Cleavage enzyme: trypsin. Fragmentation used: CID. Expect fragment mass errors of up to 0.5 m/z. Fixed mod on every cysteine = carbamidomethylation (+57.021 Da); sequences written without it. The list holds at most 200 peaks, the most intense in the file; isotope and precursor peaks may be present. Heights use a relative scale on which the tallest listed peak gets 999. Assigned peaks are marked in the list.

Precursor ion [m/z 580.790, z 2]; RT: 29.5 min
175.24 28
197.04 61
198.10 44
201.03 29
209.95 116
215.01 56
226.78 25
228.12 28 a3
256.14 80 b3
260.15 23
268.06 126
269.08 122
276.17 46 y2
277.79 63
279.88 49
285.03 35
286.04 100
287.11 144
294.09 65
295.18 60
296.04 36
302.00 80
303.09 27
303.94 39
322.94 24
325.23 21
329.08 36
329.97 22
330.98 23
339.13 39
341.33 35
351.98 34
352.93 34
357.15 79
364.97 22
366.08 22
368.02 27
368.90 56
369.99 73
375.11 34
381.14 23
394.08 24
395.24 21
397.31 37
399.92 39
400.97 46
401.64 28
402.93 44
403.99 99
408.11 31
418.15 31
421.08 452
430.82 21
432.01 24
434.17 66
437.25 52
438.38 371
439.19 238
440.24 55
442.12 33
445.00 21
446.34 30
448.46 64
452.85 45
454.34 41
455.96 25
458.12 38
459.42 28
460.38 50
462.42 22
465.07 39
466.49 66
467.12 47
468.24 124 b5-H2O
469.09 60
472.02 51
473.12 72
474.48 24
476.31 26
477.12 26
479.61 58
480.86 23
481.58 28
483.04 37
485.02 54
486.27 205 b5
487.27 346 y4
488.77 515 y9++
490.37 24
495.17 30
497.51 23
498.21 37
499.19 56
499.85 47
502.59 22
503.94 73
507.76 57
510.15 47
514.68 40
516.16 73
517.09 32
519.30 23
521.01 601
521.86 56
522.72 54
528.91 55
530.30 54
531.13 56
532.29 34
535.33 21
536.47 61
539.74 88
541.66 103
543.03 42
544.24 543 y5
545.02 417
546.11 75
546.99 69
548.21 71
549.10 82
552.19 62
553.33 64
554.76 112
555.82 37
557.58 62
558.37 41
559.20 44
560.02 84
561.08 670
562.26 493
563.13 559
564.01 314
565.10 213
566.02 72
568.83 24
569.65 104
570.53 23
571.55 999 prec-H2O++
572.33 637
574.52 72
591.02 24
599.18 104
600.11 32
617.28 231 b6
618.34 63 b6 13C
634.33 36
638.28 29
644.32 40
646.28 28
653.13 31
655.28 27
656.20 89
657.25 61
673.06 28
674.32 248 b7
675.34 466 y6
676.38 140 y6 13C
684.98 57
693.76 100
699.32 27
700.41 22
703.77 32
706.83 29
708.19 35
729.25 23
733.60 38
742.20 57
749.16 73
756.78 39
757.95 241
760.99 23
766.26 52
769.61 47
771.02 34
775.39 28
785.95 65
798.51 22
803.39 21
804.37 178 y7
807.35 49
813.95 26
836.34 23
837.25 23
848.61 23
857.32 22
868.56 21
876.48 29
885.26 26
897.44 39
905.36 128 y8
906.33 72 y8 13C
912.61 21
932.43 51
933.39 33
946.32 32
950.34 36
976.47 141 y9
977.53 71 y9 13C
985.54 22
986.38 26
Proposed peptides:
  ALATEMGPNTR 0.99
Mods: none | Elemental formula: C47H81N15O17S | Theoretical neutral mass: 1159.5656 Da | Measured neutral mass: 1159.565 Da | Order not fixed by the main ion series: A1-L2, P8-N9, T10-R11